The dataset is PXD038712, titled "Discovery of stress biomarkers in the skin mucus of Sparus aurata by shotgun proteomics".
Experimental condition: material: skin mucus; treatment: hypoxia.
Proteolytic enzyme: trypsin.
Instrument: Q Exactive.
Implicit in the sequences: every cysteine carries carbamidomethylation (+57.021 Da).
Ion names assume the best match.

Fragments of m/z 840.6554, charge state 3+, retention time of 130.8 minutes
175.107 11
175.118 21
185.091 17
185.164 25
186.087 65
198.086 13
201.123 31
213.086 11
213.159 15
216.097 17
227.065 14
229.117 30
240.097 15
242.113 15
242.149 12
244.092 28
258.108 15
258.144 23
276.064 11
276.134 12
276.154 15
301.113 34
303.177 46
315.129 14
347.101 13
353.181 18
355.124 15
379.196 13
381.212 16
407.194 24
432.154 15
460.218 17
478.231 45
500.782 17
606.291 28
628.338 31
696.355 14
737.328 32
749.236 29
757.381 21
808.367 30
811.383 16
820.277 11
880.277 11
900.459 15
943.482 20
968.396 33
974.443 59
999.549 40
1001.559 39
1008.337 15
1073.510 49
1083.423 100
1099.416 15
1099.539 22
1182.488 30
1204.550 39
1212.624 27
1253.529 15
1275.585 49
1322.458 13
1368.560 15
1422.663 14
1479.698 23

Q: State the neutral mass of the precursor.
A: 2518.944 Da; that is (m/z − 1.00728) times 3.

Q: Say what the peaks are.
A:
b2	186.087
y2-H2O	258.144
y2	276.154
b3	301.113
QDA internal	315.129
DCA internal	347.101
y3	407.194
b4	432.154
y4-H2O	460.218
y4	478.231
y5	606.291
y6	737.328
b7	749.236
y7	808.367
y8	968.396
y9	1083.423
y10	1182.488
y11	1253.529
y12	1368.560

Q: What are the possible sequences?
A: NADMSDDM(+15.99)QQDAVDCAMQAMEK, 98%

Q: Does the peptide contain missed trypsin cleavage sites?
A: No site was missed.

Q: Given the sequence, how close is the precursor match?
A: m/z calculated: 840.6532. Resulting error: +2.6 ppm.